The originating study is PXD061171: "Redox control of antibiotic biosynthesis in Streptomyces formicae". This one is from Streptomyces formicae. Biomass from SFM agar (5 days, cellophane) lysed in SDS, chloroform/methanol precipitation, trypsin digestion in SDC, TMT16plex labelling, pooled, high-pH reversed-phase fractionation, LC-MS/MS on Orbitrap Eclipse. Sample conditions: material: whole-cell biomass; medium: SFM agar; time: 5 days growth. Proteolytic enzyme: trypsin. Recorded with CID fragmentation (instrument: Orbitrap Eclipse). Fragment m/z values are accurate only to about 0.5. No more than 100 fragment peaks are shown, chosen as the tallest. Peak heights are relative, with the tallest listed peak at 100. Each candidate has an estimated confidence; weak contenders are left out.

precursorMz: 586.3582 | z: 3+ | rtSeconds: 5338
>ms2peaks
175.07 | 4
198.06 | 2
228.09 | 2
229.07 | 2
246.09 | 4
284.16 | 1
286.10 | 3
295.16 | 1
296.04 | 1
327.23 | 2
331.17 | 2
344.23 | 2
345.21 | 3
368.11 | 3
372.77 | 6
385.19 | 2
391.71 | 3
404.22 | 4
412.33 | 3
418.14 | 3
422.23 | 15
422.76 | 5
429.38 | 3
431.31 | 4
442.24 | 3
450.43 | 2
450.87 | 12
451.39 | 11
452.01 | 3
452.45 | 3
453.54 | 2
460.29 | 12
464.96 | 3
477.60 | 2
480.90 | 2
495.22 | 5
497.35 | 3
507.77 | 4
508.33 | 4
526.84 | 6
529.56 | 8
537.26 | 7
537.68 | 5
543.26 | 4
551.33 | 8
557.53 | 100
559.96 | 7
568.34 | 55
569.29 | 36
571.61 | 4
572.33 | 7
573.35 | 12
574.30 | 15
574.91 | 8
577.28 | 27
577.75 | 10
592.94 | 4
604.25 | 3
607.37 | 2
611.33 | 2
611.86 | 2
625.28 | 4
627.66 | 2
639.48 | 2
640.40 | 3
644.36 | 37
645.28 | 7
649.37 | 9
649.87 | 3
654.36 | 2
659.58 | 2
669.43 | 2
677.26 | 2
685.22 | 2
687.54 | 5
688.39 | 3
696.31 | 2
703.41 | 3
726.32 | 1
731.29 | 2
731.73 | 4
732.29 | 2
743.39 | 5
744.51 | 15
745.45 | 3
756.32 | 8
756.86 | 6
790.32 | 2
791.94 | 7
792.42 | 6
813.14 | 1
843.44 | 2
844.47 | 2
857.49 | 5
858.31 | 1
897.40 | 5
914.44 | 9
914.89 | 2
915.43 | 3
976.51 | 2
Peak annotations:
y1 +R 175.07
y2 +A 246.09
y3 +V 345.21
y4 +D 460.29
y5 +L 573.35
y6 +A 644.36
y7 +V 743.39
y8 +N 857.49
y9 +G 914.44
b1 +[+304.2071]-V 404.22
b3 +AV 574.30
b4 +L 687.54
b5 +G 744.51
b6^2+ +V 422.23
b7^2+ +G 450.87
b9^2+ +NV 557.53
b11^2+ +AL 649.37
y6 M+1 645.28
b4 M+1 688.39
b5 M+1 745.45
y8 M+1 858.31
Possible peptides:
1) [+304.2071]-VAVLGVGNVALDVAR, probability 99%
Modifications: a TMTpro tag on the N-terminus | Elemental formula: C72[13C]7H138N20[15N]2O22 | Matched intensity: 42% | Cleavages seen: 13 of 14 | Residues whose order the peaks leave open: A2-V3